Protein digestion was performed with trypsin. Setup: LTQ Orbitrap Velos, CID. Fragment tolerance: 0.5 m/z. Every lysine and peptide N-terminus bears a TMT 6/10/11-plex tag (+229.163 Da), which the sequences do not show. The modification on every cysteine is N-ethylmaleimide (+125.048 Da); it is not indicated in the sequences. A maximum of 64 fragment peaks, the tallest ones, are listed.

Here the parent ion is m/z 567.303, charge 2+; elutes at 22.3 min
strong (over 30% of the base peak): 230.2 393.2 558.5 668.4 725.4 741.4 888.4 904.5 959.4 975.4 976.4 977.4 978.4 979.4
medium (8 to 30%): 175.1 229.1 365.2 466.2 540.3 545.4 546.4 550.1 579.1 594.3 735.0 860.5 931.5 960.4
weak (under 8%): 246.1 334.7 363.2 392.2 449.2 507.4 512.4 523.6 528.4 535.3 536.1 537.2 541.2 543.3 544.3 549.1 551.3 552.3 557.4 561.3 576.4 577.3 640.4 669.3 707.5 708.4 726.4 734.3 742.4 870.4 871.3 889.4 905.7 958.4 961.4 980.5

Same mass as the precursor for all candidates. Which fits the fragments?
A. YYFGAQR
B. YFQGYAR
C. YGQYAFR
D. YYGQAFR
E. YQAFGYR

Result: B, YFQGYAR. Number of matched b and y ions: 4 for A, 11 for B, 4 for C, 4 for D and 4 for E.

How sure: secure, 99%
Fragment ions: 175.1 [y1], 246.1 [y2], 466.2 [y4], 594.3 [y5], 741.4 [y6], 393.2 [b1], 540.3 [b2], 668.4 [b3], 725.4 [b4], 888.4 [b5], 959.4 [b6], 229.1 [y2-NH3], 392.2 [y3-NH3], 449.2 [y4-NH3], 708.4 [b4-NH3], 870.4 [b5-H2O], 871.3 [b5-NH3], 365.2 [a1], 512.4 [a2], 640.4 [a3], 860.5 [a5], 931.5 [a6], 558.5 [p-H2O(2+)], 541.2 [b2+i], 669.3 [b3+i], 726.4 [b4+i], 742.4 [y6+i], 889.4 [b5+i], 960.4 [b6+i]